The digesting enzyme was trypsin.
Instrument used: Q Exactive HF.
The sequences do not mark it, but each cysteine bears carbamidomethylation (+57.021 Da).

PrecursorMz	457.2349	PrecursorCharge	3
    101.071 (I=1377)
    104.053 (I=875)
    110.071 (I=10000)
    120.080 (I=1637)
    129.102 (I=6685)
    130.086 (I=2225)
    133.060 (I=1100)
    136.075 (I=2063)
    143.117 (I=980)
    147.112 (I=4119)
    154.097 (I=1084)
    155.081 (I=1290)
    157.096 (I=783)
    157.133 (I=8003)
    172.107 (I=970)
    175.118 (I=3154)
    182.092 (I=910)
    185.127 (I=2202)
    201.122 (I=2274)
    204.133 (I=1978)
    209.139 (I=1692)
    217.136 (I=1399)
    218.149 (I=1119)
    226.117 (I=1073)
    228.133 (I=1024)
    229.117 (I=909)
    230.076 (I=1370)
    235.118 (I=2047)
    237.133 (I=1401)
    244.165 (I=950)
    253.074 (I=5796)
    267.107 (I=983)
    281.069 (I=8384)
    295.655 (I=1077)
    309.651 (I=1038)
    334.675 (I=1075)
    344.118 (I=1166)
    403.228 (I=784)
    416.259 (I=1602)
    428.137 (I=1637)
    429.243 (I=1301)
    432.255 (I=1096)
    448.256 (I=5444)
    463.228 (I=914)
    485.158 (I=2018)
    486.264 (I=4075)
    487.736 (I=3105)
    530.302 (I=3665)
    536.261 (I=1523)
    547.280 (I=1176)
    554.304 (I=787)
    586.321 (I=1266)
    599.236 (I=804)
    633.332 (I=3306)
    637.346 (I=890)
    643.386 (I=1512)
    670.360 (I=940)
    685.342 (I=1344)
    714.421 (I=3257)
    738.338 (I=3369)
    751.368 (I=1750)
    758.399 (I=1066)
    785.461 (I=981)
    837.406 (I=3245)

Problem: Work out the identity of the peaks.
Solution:
147.112 y_1 +K
218.149 y_2 +A
403.228 y_4 +NA
738.338 y_7 +GYD
837.406 y_8 +V
487.736 y_9(2+) +H
536.261 y_10(2+) +P
185.127 b_2 +AL
129.102 y_1-H2O
130.086 y_1-NH3
201.122 y_2-NH3
157.133 a_2
685.342 parent(2+)
110.071 imm. H
136.075 imm. Y

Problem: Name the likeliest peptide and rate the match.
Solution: ALNPHVGYDNAAK - confident

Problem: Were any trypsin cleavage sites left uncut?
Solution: No, none.